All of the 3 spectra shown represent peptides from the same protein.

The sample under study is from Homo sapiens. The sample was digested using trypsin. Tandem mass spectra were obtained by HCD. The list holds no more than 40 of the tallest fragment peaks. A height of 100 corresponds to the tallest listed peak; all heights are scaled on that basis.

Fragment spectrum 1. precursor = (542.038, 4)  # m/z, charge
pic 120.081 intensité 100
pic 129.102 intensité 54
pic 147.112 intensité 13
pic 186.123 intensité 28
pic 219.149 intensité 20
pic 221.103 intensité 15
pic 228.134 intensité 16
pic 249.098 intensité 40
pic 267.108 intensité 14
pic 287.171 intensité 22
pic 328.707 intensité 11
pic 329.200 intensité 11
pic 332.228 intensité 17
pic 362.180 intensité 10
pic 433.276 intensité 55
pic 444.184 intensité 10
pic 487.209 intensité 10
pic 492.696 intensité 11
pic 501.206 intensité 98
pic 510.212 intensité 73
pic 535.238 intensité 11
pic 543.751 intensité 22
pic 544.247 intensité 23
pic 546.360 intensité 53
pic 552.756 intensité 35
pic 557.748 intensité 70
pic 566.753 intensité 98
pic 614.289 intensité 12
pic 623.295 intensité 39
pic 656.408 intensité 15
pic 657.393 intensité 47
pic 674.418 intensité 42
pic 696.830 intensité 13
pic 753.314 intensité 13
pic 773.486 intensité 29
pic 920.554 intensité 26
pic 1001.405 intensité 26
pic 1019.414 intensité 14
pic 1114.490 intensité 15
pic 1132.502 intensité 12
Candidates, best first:
* EHLGHESDNLLFVQITGKK - confident
Annotated peaks:
m/z 120.08: Imm-F
m/z 129.10: y1-H2O
m/z 147.11: y1
m/z 186.12: int GK
m/z 228.13: int NL
m/z 249.10: b2-H2O
m/z 267.11: b2
m/z 287.17: int TGK
m/z 328.71: y6-H2O++
m/z 329.20: y6-NH3++
m/z 332.23: y3
m/z 362.18: b3-H2O
m/z 433.28: y4
m/z 444.18: b8-H2O++
m/z 501.21: b9-H2O++
m/z 510.21: b9++
m/z 546.36: y5
m/z 557.75: b10-H2O++
m/z 566.75: b10++
m/z 614.29: b11-H2O++
m/z 623.30: b11++
m/z 656.41: y6-H2O
m/z 657.39: y6-NH3
m/z 674.42: y6
m/z 696.83: b12++
m/z 773.49: y7
m/z 920.55: y8
m/z 1001.41: b9-H2O
m/z 1019.41: b9
m/z 1114.49: b10-H2O
m/z 1132.50: b10

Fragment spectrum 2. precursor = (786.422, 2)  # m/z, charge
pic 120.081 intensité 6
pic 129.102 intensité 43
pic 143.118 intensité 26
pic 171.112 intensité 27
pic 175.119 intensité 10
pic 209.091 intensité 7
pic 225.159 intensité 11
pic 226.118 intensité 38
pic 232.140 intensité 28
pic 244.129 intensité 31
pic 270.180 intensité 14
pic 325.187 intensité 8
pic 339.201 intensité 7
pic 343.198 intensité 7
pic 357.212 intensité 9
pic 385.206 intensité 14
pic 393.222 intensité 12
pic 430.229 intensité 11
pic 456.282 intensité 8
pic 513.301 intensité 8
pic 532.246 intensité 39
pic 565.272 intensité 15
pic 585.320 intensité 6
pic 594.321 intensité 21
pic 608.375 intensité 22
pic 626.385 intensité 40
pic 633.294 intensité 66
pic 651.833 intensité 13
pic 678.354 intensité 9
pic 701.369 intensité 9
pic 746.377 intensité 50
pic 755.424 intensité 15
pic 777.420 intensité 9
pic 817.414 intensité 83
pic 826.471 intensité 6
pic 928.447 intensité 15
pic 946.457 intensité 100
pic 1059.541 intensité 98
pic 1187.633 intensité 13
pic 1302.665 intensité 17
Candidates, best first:
* GLVDKLQ(deam)ALTGNEGR - confident
Annotated peaks:
m/z 143.12: a2
m/z 171.11: b2
m/z 175.12: y1
m/z 232.14: y2
m/z 244.13: int DK
m/z 270.18: b3
m/z 343.20: int VDK
m/z 357.21: a4
m/z 385.21: b4
m/z 456.28: int LVDK
m/z 513.30: b5
m/z 532.25: y5
m/z 585.32: y11-H2O++
m/z 594.32: y11++
m/z 608.38: b6-H2O
m/z 626.39: b6
m/z 633.29: y6
m/z 651.83: y12++
m/z 701.37: y13++
m/z 746.38: y7
m/z 755.42: b7
m/z 777.42: precursor-H2O++
m/z 817.41: y8
m/z 826.47: b8
m/z 928.45: y9-H2O
m/z 946.46: y9
m/z 1059.54: y10
m/z 1187.63: y11
m/z 1302.67: y12

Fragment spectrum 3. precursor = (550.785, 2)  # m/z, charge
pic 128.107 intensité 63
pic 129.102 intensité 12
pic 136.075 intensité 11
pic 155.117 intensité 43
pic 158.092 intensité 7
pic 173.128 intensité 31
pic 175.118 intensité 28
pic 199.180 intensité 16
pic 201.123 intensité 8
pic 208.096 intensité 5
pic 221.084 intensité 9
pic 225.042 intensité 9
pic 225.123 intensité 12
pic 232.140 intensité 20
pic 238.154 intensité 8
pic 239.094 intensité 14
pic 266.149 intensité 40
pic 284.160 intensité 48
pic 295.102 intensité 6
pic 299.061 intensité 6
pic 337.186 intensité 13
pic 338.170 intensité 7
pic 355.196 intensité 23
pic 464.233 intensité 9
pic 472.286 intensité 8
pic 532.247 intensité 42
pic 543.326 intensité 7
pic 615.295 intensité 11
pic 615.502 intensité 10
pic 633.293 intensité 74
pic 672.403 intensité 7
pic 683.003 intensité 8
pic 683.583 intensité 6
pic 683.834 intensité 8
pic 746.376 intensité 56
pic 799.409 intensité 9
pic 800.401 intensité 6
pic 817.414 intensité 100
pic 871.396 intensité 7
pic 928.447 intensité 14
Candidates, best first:
* (ac)-LQALTGNEGR - confident
Annotated peaks:
m/z 128.11: a1
m/z 158.09: y1-NH3
m/z 175.12: y1
m/z 232.14: y2
m/z 266.15: b2-H2O
m/z 284.16: b2
m/z 337.19: b3-H2O
m/z 338.17: b3-NH3
m/z 355.20: b3
m/z 464.23: y9-H2O++
m/z 532.25: y5
m/z 633.29: y6
m/z 746.38: y7
m/z 799.41: y8-H2O
m/z 817.41: y8
m/z 928.45: y9-NH3

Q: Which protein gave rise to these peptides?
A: Anamorsin (CIAPIN1, Q6FI81).

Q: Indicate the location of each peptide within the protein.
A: GLVDKLQALTGNEGR (27-41), LQALTGNEGR (32-41), EHLGHESDNLLFVQITGKK (145-163).

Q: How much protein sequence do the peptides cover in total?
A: Covered residues: 34/312 (11%).